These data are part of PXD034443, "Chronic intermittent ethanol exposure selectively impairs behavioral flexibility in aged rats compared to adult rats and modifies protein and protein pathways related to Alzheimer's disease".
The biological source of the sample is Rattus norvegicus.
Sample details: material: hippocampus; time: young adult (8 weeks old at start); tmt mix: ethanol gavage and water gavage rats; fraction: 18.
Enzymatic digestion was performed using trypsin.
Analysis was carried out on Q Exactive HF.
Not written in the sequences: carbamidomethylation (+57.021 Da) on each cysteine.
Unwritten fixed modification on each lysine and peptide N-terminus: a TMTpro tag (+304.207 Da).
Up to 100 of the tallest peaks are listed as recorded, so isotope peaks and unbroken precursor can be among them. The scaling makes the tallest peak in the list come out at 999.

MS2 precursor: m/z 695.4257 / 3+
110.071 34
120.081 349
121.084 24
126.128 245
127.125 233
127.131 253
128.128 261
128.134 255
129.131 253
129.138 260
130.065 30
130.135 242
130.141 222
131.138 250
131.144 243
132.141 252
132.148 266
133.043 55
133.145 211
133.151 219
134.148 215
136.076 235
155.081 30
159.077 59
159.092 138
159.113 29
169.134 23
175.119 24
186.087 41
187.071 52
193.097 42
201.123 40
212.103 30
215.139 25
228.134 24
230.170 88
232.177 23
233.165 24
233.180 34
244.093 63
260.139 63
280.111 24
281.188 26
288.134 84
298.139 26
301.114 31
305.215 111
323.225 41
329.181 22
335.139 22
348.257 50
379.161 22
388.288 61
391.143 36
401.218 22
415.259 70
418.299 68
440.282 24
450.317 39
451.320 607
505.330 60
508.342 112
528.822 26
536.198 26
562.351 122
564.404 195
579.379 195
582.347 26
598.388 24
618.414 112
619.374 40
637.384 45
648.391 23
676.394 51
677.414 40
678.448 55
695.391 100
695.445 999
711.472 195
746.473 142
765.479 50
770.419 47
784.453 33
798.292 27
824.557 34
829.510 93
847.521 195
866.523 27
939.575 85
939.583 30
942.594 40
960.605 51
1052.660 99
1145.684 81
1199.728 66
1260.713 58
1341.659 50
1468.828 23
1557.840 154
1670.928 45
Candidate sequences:
  LSLQTLNADIFLK (0.99)
Elemental formula: C84[13C]14H164N18[15N]4O26
Mass error: +0.7 ppm
Explained intensity: 60%
Bonds covered: 11 of 12
Protein match: Transmembrane protein 131 (Tmem131, A0A8I5ZM29)
Location: 1575-1587
Protein's organism: Rattus norvegicus
Precursor neutral mass: 2083.255 Da
Fragment annotation: 451.320 [y1], 564.404 [y2], 711.472 [y3], 824.557 [y4], 939.583 [y5], 619.374 [y8(2+)], 418.299 [b1], 505.330 [b2], 618.414 [b3], 746.473 [b4], 847.521 [b5], 960.605 [b6], 1145.684 [b8], 1260.713 [b9], 829.510 [b5-18], 942.594 [b6-18], 301.114 [int(NAD)], 329.181 [int(SLQ)], 120.081 [immonium F], 305.215 [tag ion], 126.128 [reporter], 127.125 [reporter], 127.131 [reporter], 128.128 [reporter], 128.134 [reporter], 129.131 [reporter], 129.138 [reporter], 130.135 [reporter], 130.141 [reporter], 131.138 [reporter], 131.144 [reporter], 132.141 [reporter], 132.148 [reporter], 133.145 [reporter], 133.151 [reporter], 134.148 [reporter], 121.084 [immonium F isotope]